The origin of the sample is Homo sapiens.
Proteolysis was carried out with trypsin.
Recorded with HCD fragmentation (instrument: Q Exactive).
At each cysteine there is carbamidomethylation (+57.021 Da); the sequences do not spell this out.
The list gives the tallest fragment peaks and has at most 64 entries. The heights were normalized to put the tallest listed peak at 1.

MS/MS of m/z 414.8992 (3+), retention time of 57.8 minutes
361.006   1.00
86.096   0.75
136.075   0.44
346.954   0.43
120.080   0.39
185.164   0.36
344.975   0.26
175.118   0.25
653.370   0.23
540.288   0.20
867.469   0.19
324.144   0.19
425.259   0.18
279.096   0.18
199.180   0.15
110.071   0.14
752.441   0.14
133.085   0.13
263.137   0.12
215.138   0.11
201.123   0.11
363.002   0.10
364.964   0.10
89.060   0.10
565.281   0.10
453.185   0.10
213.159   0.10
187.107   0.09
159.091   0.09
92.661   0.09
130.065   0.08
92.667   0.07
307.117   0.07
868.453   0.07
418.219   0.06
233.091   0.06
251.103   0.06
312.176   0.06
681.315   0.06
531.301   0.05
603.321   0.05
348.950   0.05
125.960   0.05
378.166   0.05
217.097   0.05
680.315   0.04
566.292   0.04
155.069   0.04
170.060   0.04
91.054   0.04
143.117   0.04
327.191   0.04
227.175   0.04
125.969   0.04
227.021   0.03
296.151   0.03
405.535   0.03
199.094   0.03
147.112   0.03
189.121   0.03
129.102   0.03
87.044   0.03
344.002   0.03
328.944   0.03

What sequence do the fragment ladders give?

The precursor has m/z 414.8992 and charge 3+, which gives a neutral mass of 1241.676 Da.

y ladder, read from the C-terminal end, beginning with water plus a proton (19.018):
y1 175.118: +156.100 = R
y2 312.176: +137.058 = H
y3 425.259: +113.083 = L/I
y4 540.288: +115.029 = D
y5 653.370: +113.082 = L/I
y6 752.441: +99.071 = V
y7 867.469: +115.028 = D
From the end of the y ladder to the whole peptide (MH+): 375.21 = an open gap

Putting the steps together: <375.21>DVLDLHR. This is not a full sequence. L = Leu or Ile.

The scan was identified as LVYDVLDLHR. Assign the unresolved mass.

- LVY: calculated 375.216, observed 375.21
Peptide mass: 1241.677 Da (calculated).

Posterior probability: 99%
What each peak is: 86.096 = Imm-L/I | 110.071 = Imm-H | 136.075 = Imm-Y | 175.118 = y1 | 185.164 = a2 | 213.159 = b2 | 312.176 = y2 | 327.191 = y5^2+ | 378.166 = internal VYD | 425.259 = y3 | 540.288 = y4 | 653.370 = y5 | 752.441 = y6 | 867.469 = y7